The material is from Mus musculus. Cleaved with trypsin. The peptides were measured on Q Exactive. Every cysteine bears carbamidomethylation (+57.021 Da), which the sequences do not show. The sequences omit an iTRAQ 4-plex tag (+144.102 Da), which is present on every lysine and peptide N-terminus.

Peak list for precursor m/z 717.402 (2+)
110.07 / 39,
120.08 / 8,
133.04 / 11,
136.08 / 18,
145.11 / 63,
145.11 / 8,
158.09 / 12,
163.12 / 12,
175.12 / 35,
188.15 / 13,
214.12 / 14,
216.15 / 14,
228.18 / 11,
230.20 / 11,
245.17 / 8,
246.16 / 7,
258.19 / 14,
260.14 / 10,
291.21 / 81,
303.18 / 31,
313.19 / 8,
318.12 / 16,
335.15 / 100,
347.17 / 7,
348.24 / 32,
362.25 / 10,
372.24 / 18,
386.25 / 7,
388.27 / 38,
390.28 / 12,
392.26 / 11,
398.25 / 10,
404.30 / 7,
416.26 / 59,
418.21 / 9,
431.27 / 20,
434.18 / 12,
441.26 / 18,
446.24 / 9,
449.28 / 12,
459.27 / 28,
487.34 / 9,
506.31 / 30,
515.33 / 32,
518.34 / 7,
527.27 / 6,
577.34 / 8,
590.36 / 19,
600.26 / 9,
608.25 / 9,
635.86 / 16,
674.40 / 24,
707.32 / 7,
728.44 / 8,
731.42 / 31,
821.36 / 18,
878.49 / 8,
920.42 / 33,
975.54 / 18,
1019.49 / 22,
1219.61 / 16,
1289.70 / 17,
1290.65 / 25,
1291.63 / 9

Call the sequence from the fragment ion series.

The precursor appears at m/z 717.402 with charge 2+; its neutral mass is 1432.789 Da.

From a start of water plus a proton (19.018), the y ions read from the C-terminal end:
y1 291.21: +272.19 = K(+144.10)
y2 348.24: +57.03 = G
y3 449.28: +101.04 = T
y4 506.31: +57.03 = G
y5 577.34: +71.03 = A
y6 674.40: +97.06 = P
y7 731.42: +57.02 = G
y8 878.49: +147.07 = F
y9 975.54: +97.05 = P
Final y -> MH+: 458.26 = tentatively Q + W, after taking off the terminal +144.10, order unknown

b series (read from the N-terminus; start 1.007, a proton):
b1 258.19: +257.18 = L/I with the terminal +144.10
b 372.24: +114.05 = possibly N, or G + G
b 459.27: +87.03 = S

Result: L{114.05}SPFGPAGTGK, incomplete where a mass is shown. Each L may be isoleucine.

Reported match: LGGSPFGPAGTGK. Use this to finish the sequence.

Gap 114.05 -> GG (114.043)
Total: 1432.792 Da calculated, 1432.789 Da from the precursor.

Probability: 99%
Peak labels: 120.08 imm. F | 145.11 cleaved tag | 230.20 a1 | 258.19 b1 | 291.21 y1 | 348.24 y2 | 372.24 b3 | 431.27 y3-H2O | 441.26 b4-H2O | 449.28 y3 | 459.27 b4 | 506.31 y4 | 527.27 int PFGPAG | 577.34 y5 | 674.40 y6 | 731.42 y7 | 878.49 y8 | 975.54 y9